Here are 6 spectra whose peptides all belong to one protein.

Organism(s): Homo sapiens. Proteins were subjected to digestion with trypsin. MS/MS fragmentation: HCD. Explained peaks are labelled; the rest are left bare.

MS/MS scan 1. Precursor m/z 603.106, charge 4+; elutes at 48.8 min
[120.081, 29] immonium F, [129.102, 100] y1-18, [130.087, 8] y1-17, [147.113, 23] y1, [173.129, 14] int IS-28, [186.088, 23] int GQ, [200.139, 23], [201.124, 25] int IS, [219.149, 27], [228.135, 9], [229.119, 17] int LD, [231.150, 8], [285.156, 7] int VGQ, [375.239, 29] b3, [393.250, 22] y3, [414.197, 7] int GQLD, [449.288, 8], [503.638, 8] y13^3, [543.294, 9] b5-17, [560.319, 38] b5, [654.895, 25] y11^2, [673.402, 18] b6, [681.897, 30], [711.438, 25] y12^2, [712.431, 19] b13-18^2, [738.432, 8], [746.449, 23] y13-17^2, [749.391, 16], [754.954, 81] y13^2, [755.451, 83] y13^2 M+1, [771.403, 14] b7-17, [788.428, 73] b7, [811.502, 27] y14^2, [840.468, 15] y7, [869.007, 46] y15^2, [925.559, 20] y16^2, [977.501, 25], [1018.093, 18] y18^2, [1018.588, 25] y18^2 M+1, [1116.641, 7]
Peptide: KFVGQLDISIARLKTSMKFVK (secure)

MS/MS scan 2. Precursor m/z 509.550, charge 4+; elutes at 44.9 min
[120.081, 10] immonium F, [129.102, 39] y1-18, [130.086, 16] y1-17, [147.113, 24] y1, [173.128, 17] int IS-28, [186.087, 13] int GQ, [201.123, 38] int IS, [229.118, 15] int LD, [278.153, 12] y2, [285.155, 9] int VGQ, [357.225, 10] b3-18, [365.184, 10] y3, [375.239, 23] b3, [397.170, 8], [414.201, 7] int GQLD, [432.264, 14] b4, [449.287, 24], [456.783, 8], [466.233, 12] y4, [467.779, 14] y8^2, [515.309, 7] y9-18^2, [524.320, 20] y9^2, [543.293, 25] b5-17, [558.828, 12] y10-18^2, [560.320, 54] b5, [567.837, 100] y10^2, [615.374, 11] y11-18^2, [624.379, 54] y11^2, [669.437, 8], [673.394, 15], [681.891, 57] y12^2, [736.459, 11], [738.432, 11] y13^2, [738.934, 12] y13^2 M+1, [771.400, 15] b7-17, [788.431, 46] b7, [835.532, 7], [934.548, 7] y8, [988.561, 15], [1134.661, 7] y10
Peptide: KFVGQLDISIARLKTSMK (secure)

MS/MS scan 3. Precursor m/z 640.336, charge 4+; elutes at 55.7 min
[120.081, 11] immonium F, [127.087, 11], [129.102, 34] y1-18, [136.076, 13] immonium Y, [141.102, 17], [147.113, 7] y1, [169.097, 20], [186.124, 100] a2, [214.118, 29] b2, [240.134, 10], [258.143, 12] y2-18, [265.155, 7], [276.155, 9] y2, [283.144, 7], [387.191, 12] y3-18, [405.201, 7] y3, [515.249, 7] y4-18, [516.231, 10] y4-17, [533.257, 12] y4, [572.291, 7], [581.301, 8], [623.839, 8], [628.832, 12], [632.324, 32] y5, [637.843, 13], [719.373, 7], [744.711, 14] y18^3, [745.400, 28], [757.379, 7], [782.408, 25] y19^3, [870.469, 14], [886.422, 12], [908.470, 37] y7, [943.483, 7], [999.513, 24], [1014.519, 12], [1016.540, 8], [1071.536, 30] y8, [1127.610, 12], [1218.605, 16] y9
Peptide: NVIAGIRETEEKFYYIVQEEK (secure)

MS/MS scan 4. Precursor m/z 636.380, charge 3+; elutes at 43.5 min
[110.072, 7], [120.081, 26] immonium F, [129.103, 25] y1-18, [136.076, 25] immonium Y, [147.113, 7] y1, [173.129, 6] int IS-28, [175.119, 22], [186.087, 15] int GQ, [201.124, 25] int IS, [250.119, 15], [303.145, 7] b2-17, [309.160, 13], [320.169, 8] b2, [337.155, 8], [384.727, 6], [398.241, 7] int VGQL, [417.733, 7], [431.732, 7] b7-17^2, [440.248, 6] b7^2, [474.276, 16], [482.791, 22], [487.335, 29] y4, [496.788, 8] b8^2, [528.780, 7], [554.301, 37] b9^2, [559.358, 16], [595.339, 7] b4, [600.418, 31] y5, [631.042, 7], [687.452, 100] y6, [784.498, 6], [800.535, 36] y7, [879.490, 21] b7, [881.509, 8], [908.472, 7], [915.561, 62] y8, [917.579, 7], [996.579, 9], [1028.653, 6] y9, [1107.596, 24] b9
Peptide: YRKFVGQLDISIARLK (secure)

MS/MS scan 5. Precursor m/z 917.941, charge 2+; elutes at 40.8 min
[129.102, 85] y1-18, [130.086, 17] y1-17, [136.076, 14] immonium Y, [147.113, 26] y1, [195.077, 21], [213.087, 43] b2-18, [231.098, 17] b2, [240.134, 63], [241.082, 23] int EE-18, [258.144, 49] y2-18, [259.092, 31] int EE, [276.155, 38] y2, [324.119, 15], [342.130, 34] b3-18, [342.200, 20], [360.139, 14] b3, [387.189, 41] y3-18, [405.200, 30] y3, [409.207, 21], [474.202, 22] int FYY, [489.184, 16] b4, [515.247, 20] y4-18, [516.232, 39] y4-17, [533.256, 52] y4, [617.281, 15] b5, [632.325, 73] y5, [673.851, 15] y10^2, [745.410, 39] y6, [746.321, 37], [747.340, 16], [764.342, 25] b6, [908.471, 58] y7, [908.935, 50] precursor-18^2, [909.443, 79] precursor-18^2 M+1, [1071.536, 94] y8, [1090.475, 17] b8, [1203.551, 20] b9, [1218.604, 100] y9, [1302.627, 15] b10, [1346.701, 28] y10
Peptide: ETEEKFYYIVQEEK (secure)

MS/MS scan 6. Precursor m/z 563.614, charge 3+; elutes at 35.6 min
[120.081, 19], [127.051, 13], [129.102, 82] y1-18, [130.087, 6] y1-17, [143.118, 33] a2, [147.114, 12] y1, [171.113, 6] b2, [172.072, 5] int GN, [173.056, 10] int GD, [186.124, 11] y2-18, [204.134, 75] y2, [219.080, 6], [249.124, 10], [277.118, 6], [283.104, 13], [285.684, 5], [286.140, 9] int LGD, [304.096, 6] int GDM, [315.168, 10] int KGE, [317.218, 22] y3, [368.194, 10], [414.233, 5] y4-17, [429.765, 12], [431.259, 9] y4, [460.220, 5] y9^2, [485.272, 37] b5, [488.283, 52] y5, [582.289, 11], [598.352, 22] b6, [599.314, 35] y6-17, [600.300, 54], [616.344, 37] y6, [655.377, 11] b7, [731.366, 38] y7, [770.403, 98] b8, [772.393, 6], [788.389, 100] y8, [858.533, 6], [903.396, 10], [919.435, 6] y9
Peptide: GIKGELGDMGDQGNIGK (secure)

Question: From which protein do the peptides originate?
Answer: Collectin-10 (COLEC10, Q9Y6Z7).

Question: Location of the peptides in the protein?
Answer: GIKGELGDMGDQGNIGK (74-90), YRKFVGQLDISIARLK (124-139), KFVGQLDISIARLKTSMK (126-143), KFVGQLDISIARLKTSMKFVK (126-146), NVIAGIRETEEKFYYIVQEEK (147-167), ETEEKFYYIVQEEK (154-167).

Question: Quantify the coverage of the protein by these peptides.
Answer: Sequence coverage: 61/277 residues, 22%.